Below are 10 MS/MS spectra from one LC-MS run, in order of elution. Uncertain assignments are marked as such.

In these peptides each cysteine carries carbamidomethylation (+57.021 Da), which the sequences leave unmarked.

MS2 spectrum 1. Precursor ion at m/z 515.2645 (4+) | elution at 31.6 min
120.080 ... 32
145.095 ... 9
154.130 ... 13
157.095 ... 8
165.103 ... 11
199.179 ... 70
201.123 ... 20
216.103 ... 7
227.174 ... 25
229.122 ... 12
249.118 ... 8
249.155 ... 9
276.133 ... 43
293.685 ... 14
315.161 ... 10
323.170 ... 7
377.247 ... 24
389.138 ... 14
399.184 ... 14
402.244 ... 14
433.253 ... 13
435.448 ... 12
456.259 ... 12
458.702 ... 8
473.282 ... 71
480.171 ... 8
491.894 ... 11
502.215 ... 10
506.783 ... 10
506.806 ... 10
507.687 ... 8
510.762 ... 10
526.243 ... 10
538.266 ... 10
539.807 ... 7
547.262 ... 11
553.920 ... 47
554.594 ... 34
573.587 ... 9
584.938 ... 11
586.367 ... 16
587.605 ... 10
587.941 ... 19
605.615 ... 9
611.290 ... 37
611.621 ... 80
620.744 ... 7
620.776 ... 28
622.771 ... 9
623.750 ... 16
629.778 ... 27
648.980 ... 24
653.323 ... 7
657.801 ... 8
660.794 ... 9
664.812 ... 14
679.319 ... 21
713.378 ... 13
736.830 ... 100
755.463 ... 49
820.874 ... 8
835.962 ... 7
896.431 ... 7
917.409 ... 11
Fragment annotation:
- y4, 473.28
- a2, 199.18
- b2, 227.17
- y5, 586.37
- y5++, 293.69
- y3, 402.24
- y4-NH3, 456.26
- p-H2O++++, 510.76
- y12-NH3++, 660.79
Likeliest peptide: ILATPPQEDAPSVDIANIR plus a potassium ion in place of a proton (+37.956 Da), site not determined (0.40); alternatively none of these (0.60)

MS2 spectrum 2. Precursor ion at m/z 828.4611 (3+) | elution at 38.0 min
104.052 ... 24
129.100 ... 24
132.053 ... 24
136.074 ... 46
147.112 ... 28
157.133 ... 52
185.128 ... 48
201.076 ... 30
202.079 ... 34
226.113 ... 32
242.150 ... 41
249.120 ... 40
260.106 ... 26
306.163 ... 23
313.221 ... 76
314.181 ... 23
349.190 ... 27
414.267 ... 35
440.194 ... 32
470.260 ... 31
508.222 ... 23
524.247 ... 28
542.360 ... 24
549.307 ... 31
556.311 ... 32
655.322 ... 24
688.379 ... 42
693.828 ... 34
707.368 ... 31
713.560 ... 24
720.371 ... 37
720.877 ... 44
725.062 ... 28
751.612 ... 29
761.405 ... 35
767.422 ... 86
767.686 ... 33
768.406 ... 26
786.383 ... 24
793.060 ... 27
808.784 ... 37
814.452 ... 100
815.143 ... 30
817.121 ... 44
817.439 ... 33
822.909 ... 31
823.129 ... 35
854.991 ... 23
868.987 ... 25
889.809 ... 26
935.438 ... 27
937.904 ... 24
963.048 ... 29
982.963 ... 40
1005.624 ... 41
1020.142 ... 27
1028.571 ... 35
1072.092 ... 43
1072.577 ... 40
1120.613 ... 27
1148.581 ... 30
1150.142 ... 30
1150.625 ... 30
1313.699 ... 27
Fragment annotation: none made
Likeliest peptide: none found

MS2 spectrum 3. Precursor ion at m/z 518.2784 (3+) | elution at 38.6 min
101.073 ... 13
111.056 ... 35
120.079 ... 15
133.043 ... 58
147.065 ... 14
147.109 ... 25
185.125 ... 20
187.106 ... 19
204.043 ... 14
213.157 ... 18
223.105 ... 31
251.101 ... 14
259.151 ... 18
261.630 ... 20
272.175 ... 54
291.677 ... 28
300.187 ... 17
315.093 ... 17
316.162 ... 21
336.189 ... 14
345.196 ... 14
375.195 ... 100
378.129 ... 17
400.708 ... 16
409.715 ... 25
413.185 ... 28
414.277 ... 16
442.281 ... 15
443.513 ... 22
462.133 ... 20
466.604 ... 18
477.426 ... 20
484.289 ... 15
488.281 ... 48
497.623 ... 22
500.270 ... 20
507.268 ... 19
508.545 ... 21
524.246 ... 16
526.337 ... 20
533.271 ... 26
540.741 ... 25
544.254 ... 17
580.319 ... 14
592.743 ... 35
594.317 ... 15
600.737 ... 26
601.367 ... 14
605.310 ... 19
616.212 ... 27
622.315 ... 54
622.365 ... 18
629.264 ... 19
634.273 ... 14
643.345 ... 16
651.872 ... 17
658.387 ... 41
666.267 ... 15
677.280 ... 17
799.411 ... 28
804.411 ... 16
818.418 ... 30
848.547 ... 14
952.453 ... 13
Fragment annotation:
- y3, 375.20
- immonium C(cam), 133.04
- b5, 622.32
- y4, 488.28
- y6, 658.39
- a2, 223.11
- y7, 818.42
- b9++, 533.27
- y7++, 409.72
- y11++, 651.87
- y11-NH3++, 643.35
- y7-H2O++, 400.71
- y5, 601.37
- b2, 251.10
- b8, 952.45
Likeliest peptide: SYSK(carb)LLCGLLAER (0.45); alternatively (carb)-SYSKLLCGLLAER (0.30); alternatively none of these (0.25)
Too few site-determining ions to place the modification firmly.

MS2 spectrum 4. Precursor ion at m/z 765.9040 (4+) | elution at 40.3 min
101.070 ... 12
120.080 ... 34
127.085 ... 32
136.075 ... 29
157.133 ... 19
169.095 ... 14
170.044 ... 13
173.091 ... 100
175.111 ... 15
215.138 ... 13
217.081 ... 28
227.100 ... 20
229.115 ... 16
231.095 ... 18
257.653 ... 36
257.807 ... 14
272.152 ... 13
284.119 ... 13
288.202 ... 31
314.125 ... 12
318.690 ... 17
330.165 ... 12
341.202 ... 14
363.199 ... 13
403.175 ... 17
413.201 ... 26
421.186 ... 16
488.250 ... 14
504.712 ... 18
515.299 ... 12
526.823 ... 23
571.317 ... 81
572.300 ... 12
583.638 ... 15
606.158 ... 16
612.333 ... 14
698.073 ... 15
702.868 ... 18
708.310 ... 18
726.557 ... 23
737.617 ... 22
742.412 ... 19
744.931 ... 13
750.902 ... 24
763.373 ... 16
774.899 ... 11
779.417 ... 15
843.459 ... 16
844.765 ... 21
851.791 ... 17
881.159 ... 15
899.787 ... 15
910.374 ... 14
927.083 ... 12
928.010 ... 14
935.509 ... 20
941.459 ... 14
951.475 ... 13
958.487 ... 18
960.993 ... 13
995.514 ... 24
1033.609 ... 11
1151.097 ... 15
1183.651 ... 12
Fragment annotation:
- b2, 173.09
- y5, 571.32
- y4++, 257.65
- immonium F, 120.08
- y2, 288.20
- immonium Y, 136.08
- int. ES, 217.08
- int. SDPI, 413.20
- b19++, 995.51
- int. PE, 227.10
- y6, 742.41
- y8, 958.49
- b7, 708.31
- int. TE, 231.10
- b4, 403.18
- int. LD, 229.12
- y7, 843.46
- b22-H2O++, 1151.10
- y11-H2O++, 612.33
- y8-NH3, 941.46
- b9, 910.37
- int. GPE, 284.12
- y6-NH3++, 363.20
- b18-NH3++, 951.48
- int. LDT, 330.17
Likeliest peptide: TATESFASDPILYRPVAVALDTK(carb)GPEIR (0.40); alternatively none of these (0.60)

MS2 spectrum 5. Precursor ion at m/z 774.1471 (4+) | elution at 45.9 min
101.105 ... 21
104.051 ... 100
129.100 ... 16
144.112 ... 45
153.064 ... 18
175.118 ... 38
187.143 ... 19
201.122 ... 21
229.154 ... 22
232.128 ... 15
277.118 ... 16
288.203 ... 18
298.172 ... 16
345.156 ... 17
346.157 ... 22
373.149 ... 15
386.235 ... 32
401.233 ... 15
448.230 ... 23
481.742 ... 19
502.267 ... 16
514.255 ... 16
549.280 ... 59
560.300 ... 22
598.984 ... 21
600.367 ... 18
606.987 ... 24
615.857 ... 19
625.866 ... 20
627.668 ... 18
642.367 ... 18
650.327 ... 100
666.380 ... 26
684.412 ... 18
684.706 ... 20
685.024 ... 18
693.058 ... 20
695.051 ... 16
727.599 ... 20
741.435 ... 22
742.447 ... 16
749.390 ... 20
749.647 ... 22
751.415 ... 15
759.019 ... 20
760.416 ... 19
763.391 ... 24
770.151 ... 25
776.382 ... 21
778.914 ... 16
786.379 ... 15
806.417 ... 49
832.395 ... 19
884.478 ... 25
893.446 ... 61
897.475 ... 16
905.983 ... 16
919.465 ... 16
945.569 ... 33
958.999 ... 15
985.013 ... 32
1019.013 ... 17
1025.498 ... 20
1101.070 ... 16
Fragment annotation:
- y5, 650.33
- immonium M, 104.05
- y8, 893.45
- y4, 549.28
- y7, 806.42
- y1, 175.12
- b18++, 985.01
- b3, 386.24
- b21+++, 763.39
- y3, 448.23
- b10++, 560.30
- int. VT, 201.12
- y6, 749.39
- b5, 600.37
- y2, 288.20
- b16-NH3++, 897.48
- b16++, 905.98
- b20++, 1101.07
Likeliest peptide: (carb)-TLKLTTPTYGDLNHLVSATMSGVTTCLR (0.35); alternatively none of these (0.65)

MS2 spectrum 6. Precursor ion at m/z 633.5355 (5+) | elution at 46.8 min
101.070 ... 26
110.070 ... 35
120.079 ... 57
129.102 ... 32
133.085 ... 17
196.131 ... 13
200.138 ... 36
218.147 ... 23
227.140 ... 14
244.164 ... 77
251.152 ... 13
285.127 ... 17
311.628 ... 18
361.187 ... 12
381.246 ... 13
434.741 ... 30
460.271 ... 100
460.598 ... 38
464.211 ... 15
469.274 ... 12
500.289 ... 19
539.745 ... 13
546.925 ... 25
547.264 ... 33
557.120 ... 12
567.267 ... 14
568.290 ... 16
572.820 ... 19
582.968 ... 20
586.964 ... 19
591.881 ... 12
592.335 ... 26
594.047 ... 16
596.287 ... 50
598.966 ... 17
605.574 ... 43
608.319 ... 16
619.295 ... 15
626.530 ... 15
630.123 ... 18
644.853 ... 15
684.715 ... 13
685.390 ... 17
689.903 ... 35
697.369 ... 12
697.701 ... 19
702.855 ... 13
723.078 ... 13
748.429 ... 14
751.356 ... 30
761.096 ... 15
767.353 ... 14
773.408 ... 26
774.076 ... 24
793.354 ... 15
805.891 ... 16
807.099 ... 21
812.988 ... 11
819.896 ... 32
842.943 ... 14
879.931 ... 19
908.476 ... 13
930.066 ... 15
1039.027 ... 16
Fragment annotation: none made
Likeliest peptide: unassigned

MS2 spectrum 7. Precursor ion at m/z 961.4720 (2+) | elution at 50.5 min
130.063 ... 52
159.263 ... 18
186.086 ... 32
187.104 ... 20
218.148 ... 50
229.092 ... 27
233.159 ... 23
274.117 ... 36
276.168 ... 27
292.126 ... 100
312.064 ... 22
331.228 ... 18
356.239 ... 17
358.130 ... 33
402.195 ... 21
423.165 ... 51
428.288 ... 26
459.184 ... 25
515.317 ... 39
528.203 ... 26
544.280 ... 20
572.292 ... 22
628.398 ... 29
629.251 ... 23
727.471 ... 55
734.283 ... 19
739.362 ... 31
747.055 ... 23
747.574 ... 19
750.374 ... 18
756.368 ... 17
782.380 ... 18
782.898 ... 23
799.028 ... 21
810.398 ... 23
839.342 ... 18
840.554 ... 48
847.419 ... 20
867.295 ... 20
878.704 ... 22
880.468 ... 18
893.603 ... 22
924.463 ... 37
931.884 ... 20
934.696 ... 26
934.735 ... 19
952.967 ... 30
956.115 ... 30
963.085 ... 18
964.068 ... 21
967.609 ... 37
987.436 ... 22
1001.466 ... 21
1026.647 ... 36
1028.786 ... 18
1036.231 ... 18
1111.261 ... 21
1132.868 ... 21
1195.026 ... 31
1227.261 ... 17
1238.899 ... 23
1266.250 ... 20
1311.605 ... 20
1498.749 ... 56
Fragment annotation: none made
Likeliest peptide: unknown

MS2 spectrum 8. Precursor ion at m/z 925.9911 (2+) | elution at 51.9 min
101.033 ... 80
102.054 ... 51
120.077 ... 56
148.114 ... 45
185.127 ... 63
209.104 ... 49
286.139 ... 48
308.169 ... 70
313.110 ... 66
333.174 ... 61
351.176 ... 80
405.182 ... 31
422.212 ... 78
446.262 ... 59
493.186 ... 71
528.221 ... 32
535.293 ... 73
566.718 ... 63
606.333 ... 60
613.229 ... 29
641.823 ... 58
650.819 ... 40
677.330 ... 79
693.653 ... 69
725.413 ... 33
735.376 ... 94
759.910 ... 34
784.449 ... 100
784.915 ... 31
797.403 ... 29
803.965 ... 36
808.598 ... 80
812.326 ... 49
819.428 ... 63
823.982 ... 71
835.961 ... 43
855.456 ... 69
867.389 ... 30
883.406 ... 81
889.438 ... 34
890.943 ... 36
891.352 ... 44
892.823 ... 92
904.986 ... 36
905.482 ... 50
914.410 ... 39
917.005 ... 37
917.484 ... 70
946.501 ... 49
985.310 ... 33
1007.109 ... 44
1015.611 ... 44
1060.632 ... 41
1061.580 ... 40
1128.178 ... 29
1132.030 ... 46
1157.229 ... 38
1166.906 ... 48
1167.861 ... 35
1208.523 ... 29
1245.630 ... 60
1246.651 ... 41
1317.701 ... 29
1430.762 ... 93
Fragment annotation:
- b7, 735.38
- b3, 351.18
- y6, 677.33
- b4, 422.21
- b5, 535.29
- p-NH3++, 917.48
- y16++, 819.43
- y3, 333.17
- b6, 606.33
- y12, 1245.63
- y4, 446.26
- immonium E, 102.05
- b9, 905.48
- y9, 946.50
- b11, 1061.58
- p-H2O++, 917.01
- b15++, 759.91
Likeliest peptide: (carb)-VAHALAEGLGVIACIGEK (0.75); alternatively none of these (0.25)

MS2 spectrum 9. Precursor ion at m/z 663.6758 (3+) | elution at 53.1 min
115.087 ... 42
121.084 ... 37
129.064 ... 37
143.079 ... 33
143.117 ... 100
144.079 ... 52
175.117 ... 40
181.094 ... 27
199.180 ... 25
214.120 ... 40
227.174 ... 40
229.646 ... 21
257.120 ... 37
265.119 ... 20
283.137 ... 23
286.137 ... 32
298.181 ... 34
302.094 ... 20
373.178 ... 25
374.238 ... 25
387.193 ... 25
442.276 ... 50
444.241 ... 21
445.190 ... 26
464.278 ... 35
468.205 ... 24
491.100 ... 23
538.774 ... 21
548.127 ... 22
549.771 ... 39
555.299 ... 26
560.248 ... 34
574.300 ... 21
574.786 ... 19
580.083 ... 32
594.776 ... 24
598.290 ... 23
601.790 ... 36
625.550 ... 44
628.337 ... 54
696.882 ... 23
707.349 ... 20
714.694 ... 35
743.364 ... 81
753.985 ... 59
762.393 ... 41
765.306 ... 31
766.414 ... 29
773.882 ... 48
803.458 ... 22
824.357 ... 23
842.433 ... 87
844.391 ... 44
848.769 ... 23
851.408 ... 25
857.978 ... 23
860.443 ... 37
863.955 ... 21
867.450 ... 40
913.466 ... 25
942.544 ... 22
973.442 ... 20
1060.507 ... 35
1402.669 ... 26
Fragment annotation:
- y8, 842.43
- y7, 743.36
- y6, 628.34
- y4, 442.28
- a1, 115.09
- y1, 175.12
- b2, 257.12
- b1, 143.08
- int. AVD, 286.14
- y9, 913.47
- int. DGE, 302.09
Likeliest peptide: (carb)-VNPTVFFDIAVDGEPLGR (0.30); alternatively none of these (0.70)

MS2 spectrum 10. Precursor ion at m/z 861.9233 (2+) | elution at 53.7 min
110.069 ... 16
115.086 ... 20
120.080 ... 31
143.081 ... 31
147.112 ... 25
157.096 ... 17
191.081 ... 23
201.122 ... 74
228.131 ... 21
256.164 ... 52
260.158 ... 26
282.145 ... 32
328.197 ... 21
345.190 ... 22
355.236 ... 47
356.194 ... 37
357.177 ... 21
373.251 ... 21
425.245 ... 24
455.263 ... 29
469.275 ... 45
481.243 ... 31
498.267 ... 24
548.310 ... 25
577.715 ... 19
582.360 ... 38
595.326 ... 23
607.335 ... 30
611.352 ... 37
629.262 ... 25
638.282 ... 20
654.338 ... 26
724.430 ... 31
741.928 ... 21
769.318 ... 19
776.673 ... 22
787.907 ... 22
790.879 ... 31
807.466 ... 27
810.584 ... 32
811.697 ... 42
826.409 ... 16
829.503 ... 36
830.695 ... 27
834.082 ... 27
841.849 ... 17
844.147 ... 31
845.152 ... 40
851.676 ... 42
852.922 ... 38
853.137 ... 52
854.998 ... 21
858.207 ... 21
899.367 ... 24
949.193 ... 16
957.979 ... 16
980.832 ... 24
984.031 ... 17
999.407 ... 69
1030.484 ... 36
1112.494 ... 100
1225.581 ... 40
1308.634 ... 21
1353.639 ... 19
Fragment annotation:
- y10, 1112.49
- y9, 999.41
- b2, 256.16
- int. INQI, 469.28
- y11, 1225.58
- p-H2O++, 852.92
- int. INQ, 356.19
- b5, 611.35
- b6, 724.43
- b1, 143.08
- b4-NH3, 481.24
- y14++, 790.88
- b7-H2O, 807.47
- y1, 147.11
- b4, 498.27
- a1, 115.09
- y6, 638.28
- y12, 1353.64
- y7, 769.32
Likeliest peptide: (carb)-VINQILTEMDGMSTK (0.80); alternatively none of these (0.20)

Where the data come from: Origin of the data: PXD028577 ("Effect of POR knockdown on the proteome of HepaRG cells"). Sampled organism(s): Homo sapiens. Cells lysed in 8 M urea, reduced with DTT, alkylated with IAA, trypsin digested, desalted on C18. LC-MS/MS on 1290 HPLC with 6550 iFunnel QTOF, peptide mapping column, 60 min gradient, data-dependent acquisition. Proteolysis: trypsin. Recorded on 6550 iFunnel Q-TOF LC/MS.